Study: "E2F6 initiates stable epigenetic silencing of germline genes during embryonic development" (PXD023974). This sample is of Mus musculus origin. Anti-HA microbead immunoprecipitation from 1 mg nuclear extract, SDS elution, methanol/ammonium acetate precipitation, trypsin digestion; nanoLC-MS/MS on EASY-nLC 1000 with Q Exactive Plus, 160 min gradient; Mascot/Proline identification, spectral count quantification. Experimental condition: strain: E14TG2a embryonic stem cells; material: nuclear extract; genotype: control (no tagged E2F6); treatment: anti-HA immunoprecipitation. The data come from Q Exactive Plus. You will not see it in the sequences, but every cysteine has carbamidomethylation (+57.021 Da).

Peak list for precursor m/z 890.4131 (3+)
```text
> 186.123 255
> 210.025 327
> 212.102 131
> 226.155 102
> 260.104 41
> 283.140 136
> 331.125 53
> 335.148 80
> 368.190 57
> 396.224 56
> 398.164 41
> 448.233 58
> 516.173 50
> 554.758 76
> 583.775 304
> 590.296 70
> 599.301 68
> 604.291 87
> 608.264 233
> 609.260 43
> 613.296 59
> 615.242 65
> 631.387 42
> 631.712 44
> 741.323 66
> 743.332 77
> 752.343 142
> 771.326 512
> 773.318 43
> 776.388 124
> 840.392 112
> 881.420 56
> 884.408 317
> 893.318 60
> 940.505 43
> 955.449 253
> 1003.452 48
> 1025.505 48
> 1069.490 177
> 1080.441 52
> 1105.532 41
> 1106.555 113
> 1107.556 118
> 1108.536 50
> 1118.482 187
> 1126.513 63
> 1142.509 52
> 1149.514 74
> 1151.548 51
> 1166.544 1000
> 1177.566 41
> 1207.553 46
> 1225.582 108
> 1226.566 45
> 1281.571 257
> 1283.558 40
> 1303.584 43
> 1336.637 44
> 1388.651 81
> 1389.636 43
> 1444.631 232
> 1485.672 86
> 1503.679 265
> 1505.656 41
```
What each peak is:
335.148	y2
448.233	y3
608.264	y4
771.326	y5
884.408	y6
955.449	y7
1069.490	y8
1166.544	y9
583.775	y9(2+)
1281.571	y10
1444.631	y11
1142.509	y18(2+)
1126.513	b10
1225.582	b11
613.296	b11(2+)
1388.651	b12
1503.679	b13
752.343	b13(2+)
1149.514	y9-NH3
1226.566	y20-NH3(2+)
368.190	b4-H2O
554.758	b10-H2O(2+)
604.291	b11-H2O(2+)
1485.672	b13-H2O
743.332	b13-H2O(2+)
186.123	internal GK
212.102	internal PN
226.155	internal KP
283.140	internal PNA
396.224	internal PNAL
398.164	internal DPNA
516.173	internal PECE
615.242	internal PECEV
741.323	internal PKPECE
609.260	y4 iso1
1389.636	b12 iso1
Best hit: EAGKPKPECEVYDPNALYCICR, probability 99%
Modifications: only the fixed ones | Monoisotopic mass: 2668.2084 Da | Bond coverage: 12 of 21 | Source protein: Death-inducer obliterator 1 (Dido1, Q8C9B9) | Protein's organism: Mus musculus | Measured neutral mass: 2668.217 Da